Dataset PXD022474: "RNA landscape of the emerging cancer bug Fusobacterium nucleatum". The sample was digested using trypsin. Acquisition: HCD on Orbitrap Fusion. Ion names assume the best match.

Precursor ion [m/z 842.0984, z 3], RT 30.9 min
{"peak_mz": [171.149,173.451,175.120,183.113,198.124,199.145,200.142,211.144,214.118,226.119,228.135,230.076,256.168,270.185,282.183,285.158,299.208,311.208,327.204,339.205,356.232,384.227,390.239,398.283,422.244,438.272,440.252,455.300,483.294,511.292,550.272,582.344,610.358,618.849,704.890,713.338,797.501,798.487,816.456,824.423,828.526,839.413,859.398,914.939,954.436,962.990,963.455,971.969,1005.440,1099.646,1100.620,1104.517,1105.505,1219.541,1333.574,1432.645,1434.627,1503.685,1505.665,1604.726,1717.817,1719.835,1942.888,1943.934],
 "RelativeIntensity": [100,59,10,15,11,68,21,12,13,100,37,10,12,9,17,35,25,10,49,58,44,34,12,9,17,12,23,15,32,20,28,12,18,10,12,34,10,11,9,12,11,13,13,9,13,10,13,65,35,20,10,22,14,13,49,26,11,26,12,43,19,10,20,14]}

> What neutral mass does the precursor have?
Result 2523.273 Da; calc: (m/z − 1.00728) × 3.

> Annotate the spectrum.
| m/z | ion |
|---|---|
| 171.149 | a(2) |
| 226.119 | internal PQ |
| 199.145 | b(2) |
| 971.969 | y(16)^2+ |
| 339.205 | internal PQL |
| 1333.574 | y(10) |
| 327.204 | b(4) |
| 1604.726 | y(13) |
| 228.135 | internal VAG |
| 1005.440 | y(7) |
| 285.158 | internal AVN |
| 713.338 | y(5) |
| 483.294 | b(6) |
| 550.272 | y(4) |
| 1432.645 | y(11) |
| 1503.685 | y(12) |
| 299.208 | a(4) |
| 440.252 | internal PQLT |
| 1104.517 | y(8) |
| 511.292 | internal PQLTA |
| 1942.888 | y(16) |
| 1717.817 | y(14) |
| 610.358 | internal PQLTAV |
| 455.300 | a(6) |
| 214.118 | internal VN |
| 963.455 | y(16)-NH3^2+ |
| 859.398 | y(14)^2+ |
| 1219.541 | y(9) |
| 438.272 | internal VPQL |
| 390.239 | y(3) |
| 256.168 | internal VGV |
| 198.124 | internal PQ-CO |
| 230.076 | internal ND |
| 914.939 | y(15)-NH3^2+ |
| 270.185 | b(3) |

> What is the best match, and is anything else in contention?
VVAGVGVPQLTAVNDVYEYC(+57.02)KDK
Conf.: 0.99
Also possible: none close

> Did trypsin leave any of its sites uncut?
The sequence shows 1: after K21.

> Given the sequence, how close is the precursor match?
Theory gives m/z 842.0966; the error is then +2.2 ppm.

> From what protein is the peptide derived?
Inosine-5'-monophosphate dehydrogenase (guaB, D5RBF8), residues 309 to 331.